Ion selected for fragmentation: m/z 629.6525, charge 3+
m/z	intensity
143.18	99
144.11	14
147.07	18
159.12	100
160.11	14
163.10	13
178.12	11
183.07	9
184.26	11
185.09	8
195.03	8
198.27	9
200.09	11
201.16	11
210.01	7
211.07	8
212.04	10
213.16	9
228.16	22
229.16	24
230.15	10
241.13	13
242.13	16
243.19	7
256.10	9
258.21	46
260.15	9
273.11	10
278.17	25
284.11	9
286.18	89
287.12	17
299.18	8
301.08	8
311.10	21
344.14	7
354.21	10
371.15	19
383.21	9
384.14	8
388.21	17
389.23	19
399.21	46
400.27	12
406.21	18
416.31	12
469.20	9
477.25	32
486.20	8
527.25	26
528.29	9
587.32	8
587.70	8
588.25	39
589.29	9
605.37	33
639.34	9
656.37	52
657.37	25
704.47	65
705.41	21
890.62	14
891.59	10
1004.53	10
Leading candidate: (+57.02)-LDLQEINNWVQAQMK
Match probability: 35%
Alternatives: (+57.02)-IDLQEINNWVQAQMK [35%]
I/L variants: identical fragment masses.
Labelled peaks, taking the likeliest candidate:
143.18: a1
147.07: y1
159.12: W immonium
258.21: a2
260.15: y2-H2O
278.17: y2
286.18: b2
371.15: a3
388.21: y3-H2O
389.23: y3-NH3
399.21: b3
400.27: b3 13C
406.21: y3
477.25: y4
527.25: b4
528.29: b4 13C
587.32: y5-H2O
588.25: y5-NH3
589.29: y5-NH3 13C
605.37: y5
639.34: b5-NH3
656.37: b5
657.37: b5 13C
704.47: y6
705.41: y6 13C
1004.53: y8

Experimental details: Cleavage enzyme: trypsin. Tandem mass spectra were obtained by HCD. Low-resolution MS/MS; allow 0.5 m/z on fragment masses.